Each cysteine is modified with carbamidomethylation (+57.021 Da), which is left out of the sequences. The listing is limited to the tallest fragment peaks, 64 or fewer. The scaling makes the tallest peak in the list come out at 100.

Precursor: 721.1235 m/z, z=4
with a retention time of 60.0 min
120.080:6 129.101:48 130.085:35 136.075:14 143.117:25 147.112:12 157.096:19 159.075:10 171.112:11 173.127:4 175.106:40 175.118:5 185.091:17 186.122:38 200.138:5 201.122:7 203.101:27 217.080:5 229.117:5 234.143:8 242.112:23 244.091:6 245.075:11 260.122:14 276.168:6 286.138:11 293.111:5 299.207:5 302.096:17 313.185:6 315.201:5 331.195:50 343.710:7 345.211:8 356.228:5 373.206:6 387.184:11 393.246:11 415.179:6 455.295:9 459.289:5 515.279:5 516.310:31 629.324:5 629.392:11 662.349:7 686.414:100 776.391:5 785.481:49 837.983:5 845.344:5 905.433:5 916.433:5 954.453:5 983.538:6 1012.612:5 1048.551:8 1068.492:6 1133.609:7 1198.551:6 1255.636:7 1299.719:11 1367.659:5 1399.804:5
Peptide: TTGLDEGLEYEFKVSAENIVGIGKPSK, probability 99%
Modified residues: none | Mass error: -3.7 ppm | Share of listed intensity explained: 86% | Protein match: Titin (TTN, Q8WZ42) | Location: 25493-25519 | Precursor neutral mass: 2880.465 Da | Residues the ladder does not order: D5-V14, S15-E17, N18-I19
Ion assignments:
y7 686.41
y3 331.20
y8 785.48
y1-18 129.10
a2 175.11
internal GK 186.12
y1-17 130.09
y5 516.31
b2 203.10
internal GL-28 143.12
b3-18 242.11
y3-18^2+ 157.10
b2-18 185.09
internal DEG 302.10
b3 260.12
immonium Y 136.08
y1 147.11
internal GL 171.11
internal DE 245.08
internal GLD 286.14
y6 629.39
y8^2+ 393.25
y13 1299.72
internal TGLD 387.18
internal TG 159.08
a4 345.21
y2 234.14
y7^2+ 343.71
internal LD-28 201.12
internal GLDE 415.18
b4 373.21
immonium F 120.08
internal EN 244.09
y3-18 313.19
internal FK 276.17
internal LD 229.12
internal IGK 299.21
internal GIGK 356.23
internal EY 293.11
y6^2+ 315.20
y10 1012.61
y4 459.29
internal DE-28 217.08

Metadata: Source species: Homo sapiens. Sample conditions: clinical group: histologically normal; time: fetal; material: heart; extract: basic reversed-phase peptide fractionation; method: basic reversed-phase fractionation, LTQ Orbitrap Elite; fraction: 13. Proteolysis: trypsin. MS2 fragmentation method: HCD.